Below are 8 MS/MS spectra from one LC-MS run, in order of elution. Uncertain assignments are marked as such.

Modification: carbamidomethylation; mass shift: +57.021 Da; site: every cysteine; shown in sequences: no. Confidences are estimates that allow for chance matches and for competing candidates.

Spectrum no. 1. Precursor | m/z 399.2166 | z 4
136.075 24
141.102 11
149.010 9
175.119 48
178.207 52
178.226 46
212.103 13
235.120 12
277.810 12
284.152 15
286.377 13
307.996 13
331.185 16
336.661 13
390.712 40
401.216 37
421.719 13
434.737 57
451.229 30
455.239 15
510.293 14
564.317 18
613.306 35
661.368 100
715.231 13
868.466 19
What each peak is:
- 175.119: y1
- 212.103: internal PGG
- 401.216: y3
- 434.737: y6²⁺
- 455.239: b5
- 613.306: b7
- 868.466: y6
Peptide: RSPGGSALPK(+114.04)QPER
Match confidence: 90%
Precursor error: -0.6 ppm
Share of listed intensity explained: 33%
From protein: Transmembrane protein 127 (TMEM127, O75204)
Residues: 16-29

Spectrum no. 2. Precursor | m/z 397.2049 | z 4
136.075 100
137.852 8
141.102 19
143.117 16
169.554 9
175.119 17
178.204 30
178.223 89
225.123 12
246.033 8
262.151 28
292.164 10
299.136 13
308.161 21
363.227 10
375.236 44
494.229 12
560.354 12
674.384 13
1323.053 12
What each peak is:
- 136.075: immonium Y
- 175.119: y1
- 262.151: y2
- 299.136: a2
- 375.236: y3
- 560.354: y5
Peptide: YYK(+114.04)VDENGKISR
Match confidence: 75%
Competing matches: YYKVDENGK(+114.04)ISR (15%)
From protein: Ubiquitin-ribosomal protein eS31 fusion protein (RPS27A, P62979)
Residues: 105-116

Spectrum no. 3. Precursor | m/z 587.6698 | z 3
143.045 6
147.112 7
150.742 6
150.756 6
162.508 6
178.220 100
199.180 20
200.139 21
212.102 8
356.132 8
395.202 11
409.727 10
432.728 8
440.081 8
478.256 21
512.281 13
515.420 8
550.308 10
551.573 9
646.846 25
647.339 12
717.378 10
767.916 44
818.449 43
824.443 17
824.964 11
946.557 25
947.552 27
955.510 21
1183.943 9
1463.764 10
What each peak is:
- 199.180: a2
- 212.102: internal PN
- 395.202: y3
- 409.727: y7²⁺
- 478.256: y8²⁺
- 512.281: b8-NH3²⁺
- 646.846: y11²⁺
- 767.916: y12²⁺
- 818.449: y7
- 824.443: y13²⁺
- 955.510: y8
Peptide: ILK(+114.04)SLHHPNIVGYR
Match confidence: 90%
Precursor error: +1.7 ppm
Share of listed intensity explained: 43%
From protein: Lymphokine-activated killer T-cell-originated protein kinase (PBK, Q96KB5)
Residues: 88-101

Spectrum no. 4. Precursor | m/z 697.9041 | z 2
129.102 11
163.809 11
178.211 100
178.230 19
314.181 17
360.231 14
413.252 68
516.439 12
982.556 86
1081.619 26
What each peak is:
- 314.181: b2
- 413.252: b3
- 982.556: y9
- 1081.619: y10
Peptide: K(+114.04)AVPVESPVQKV
Match confidence: 60%
Competing matches: other (40%)

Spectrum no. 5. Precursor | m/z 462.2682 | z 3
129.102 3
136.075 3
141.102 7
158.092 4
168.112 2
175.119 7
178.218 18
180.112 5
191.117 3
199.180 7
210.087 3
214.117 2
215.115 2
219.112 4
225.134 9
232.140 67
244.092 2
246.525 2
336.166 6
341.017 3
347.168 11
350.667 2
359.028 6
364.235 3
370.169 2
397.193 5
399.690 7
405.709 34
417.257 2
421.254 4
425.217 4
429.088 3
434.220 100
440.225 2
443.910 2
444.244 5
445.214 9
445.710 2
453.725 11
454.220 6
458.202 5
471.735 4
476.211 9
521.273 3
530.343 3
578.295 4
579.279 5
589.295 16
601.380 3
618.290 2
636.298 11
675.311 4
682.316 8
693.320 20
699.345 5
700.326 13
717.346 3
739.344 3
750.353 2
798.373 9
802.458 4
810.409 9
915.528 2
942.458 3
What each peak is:
- 158.092: y1-NH3
- 175.119: y1
- 417.257: y2
- 530.343: y3
- 601.380: y4
- 802.458: y6
- 915.528: y7
Peptide: INEILSNALK(+114.04)R
Match confidence: 90%
Precursor error: -0.5 ppm
Share of listed intensity explained: 5%
From protein: Heterogeneous nuclear ribonucleoprotein M (HNRNPM, P52272)
Residues: 372-382

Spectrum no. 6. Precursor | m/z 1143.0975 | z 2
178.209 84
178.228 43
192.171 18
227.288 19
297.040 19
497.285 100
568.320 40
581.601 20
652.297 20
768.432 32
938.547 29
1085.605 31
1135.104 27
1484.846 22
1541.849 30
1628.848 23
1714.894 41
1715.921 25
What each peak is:
- 497.285: y5
- 568.320: y6
- 768.432: y8
- 938.547: y10
- 1085.605: y11
- 1714.894: y18
Peptide: EAAGK(+114.04)SSGPTSLFAVTVAPPGAR
Match confidence: 90%
Precursor error: -0.3 ppm
Share of listed intensity explained: 44%
From protein: Heterogeneous nuclear ribonucleoprotein U (HNRNPU, Q00839)
Residues: 182-204

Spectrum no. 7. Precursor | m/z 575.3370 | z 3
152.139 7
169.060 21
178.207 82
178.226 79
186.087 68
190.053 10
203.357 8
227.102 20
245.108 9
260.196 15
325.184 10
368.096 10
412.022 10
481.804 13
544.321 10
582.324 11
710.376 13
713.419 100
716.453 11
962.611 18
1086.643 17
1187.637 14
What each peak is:
- 169.060: b2-NH3
- 186.087: b2
- 227.102: internal PE
- 260.196: y2
- 582.324: internal PEIK(+114.04)
- 713.419: y11²⁺
- 716.453: y6
- 1086.643: y8
Peptide: GQIPEIK(+114.04)QTLEILK
Match confidence: 90%
Precursor error: +0.7 ppm
Share of listed intensity explained: 47%
From protein: Prefoldin subunit 3 (VBP1, P61758)
Residues: 76-89

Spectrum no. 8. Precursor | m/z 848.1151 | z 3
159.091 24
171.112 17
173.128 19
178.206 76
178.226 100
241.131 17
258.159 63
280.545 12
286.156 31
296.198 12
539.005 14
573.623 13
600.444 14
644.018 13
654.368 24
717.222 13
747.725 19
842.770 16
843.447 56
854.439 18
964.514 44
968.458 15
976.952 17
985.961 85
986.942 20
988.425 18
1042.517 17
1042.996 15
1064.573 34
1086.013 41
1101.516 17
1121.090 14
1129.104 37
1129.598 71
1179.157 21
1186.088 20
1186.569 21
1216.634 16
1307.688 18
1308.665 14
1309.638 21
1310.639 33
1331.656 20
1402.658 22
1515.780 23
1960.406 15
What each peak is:
- 159.091: immonium W
- 258.159: a2
- 286.156: b2
- 843.447: y15²⁺
- 964.514: y16²⁺
- 1064.573: y18²⁺
- 1129.104: y19²⁺
- 1129.598: y19²⁺+i
- 1216.634: y10
- 1331.656: y11
- 1515.780: y13
Peptide: WVESLK(+114.04)GILADEDSSRPVWLK
Match confidence: 90%
Precursor error: +0.3 ppm
Share of listed intensity explained: 33%
From protein: Fatty acid synthase (FASN, P49327)
Residues: 1424-1444

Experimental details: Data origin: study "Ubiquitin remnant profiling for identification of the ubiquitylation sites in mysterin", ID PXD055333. Biological source: Homo sapiens. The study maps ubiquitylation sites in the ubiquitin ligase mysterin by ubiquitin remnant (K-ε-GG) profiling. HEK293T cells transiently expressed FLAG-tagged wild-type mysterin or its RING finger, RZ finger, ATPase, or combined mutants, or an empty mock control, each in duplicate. Sample conditions: strain: HEK293T; material: cells; genotype: mysterin ATPase mutant (K2426A/K2775A) overexpression; extract: K-ε-GG ubiquitin remnant peptide enrichment. Proteolysis: trypsin. Run on Orbitrap Fusion Lumos, fragmented with HCD.